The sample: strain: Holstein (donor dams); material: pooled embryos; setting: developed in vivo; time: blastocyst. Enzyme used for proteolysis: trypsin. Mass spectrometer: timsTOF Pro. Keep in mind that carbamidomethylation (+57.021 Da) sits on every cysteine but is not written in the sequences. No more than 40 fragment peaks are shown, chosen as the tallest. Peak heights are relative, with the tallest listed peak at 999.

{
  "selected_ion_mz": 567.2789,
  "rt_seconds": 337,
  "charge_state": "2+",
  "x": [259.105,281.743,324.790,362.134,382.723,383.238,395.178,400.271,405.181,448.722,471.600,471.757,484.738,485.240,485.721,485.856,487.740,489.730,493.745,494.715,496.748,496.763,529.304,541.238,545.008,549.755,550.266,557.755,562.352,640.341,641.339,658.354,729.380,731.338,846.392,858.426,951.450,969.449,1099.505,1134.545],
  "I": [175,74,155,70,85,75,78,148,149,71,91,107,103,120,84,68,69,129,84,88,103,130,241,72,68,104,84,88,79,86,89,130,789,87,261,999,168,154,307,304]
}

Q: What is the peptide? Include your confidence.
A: FQEAEERPK
Probability correct: 0.99
Could also be: none

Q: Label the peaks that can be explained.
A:
ion	m/z
y3	400.271
y4	529.304
y5	658.354
y6	729.380
y7	858.426
y8^2	493.745
b3	405.181
y3-NH3	383.238
y5-H2O	640.341
y8-H2O^2	484.738
y8-NH3^2	485.240
b2-NH3	259.105
b8-H2O	969.449
b8-NH3^2	485.721

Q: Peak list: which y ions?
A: y3, y4, y5, y6, y7 and y8.